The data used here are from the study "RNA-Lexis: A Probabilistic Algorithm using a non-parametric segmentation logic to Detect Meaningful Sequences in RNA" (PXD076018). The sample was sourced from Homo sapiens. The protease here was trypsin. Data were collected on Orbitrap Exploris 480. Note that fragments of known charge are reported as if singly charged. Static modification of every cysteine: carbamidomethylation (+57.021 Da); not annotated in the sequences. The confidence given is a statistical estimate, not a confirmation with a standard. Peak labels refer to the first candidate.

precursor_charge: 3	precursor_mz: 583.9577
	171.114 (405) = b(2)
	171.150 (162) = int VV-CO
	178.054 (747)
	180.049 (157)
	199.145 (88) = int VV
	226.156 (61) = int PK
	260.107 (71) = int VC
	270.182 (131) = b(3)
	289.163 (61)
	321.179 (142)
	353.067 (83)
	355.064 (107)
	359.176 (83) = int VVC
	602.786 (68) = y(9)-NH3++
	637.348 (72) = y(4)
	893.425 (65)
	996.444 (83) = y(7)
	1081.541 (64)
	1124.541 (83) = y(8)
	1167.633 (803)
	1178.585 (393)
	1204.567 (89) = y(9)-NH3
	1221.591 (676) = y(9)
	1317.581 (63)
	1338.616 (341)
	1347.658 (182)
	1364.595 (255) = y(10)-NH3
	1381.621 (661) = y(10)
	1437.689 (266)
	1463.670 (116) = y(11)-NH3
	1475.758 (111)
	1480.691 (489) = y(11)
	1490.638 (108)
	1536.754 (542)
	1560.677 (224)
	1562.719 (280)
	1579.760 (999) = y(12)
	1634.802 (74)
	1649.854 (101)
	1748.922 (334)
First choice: AVVVCPKDEDYK[Carbamyl]QR (prob. 0.80)